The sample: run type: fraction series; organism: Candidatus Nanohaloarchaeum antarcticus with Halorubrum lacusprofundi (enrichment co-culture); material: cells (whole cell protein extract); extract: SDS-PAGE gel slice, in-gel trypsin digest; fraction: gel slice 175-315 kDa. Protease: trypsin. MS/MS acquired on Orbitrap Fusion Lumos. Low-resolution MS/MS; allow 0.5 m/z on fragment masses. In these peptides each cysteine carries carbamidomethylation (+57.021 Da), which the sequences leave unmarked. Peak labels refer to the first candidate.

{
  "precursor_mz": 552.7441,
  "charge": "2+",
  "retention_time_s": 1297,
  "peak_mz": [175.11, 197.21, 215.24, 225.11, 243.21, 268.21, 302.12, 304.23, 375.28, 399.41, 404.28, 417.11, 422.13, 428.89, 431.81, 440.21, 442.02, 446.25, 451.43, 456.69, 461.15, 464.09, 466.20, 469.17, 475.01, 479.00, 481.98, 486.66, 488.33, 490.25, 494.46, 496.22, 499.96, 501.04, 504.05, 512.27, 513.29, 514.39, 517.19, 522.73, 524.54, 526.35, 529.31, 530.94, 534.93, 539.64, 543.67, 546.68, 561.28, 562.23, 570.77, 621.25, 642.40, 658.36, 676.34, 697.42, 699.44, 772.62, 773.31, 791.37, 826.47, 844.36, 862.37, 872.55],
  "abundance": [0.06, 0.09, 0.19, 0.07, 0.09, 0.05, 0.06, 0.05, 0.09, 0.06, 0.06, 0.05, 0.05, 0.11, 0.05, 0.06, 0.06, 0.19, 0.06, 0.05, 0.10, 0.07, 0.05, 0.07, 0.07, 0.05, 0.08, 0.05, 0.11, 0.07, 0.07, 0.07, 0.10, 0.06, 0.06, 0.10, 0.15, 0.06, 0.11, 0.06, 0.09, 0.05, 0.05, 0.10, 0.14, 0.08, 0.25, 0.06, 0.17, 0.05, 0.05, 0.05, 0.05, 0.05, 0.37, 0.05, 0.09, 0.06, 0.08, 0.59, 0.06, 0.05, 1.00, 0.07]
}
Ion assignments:
y1	175.11
y2	304.23
y3	375.28
y4	446.25
y5	561.28
y6	676.34
y7	791.37
y8	862.37
y9(2+)	488.33
b2	243.21
y6-18	658.36
y8-18	844.36
b2-18	225.11
a2	215.24
precursor-18(2+)	543.67
y5 13C	562.23
Proposed sequence: ELADDDAAER
Estimated confidence: 0.99
Mods: none
Formula: C43H69N13O21
Error: +0.5 ppm
Backbone bonds with an ion: 9 of 9
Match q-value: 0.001
Measured neutral mass: 1103.474 Da